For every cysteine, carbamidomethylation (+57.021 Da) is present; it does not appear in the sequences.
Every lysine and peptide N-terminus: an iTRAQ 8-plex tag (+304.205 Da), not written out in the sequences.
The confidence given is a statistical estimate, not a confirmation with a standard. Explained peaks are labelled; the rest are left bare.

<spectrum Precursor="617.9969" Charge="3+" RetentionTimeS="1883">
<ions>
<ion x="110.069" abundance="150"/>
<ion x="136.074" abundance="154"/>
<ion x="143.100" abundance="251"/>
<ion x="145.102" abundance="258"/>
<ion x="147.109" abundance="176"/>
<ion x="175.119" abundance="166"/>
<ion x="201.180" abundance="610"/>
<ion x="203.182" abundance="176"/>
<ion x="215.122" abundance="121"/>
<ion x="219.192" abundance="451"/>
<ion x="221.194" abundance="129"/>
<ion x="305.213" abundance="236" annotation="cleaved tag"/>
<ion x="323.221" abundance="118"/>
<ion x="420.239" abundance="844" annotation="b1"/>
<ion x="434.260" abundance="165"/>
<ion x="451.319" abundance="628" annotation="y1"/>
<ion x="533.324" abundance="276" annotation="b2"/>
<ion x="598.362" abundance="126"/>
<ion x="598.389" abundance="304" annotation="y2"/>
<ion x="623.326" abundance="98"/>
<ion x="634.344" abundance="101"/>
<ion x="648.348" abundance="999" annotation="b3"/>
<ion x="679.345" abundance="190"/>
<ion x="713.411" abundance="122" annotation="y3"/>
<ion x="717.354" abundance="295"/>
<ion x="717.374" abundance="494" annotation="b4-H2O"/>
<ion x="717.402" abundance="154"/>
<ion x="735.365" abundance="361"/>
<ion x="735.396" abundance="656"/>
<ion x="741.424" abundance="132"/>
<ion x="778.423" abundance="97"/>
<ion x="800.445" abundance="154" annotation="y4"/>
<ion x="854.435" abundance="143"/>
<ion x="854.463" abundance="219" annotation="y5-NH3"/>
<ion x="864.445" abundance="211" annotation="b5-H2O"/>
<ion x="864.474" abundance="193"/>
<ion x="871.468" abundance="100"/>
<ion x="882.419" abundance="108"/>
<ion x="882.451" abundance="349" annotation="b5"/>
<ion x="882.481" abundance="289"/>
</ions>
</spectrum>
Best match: DIDSFVASDFK (prob. 99%)
Theoretical neutral mass: 1850.9876 Da
Mass error: -10.1 ppm
Cleavages seen: 8 of 10
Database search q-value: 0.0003
Residues the ladder does not order: S4-F5, V6-A7

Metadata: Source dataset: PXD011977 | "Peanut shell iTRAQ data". The material is from Arachis hypogaea. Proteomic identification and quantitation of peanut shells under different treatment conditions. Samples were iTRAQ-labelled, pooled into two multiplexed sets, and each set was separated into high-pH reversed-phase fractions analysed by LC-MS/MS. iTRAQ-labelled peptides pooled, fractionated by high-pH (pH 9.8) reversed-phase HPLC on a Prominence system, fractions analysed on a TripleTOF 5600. Conditions of this sample: run type: fraction series; material: shell; extract: high-pH reversed-phase peptide fraction; itraq channels: mixed treatment conditions. The protease used was trypsin. Source instrument: TripleTOF 5600.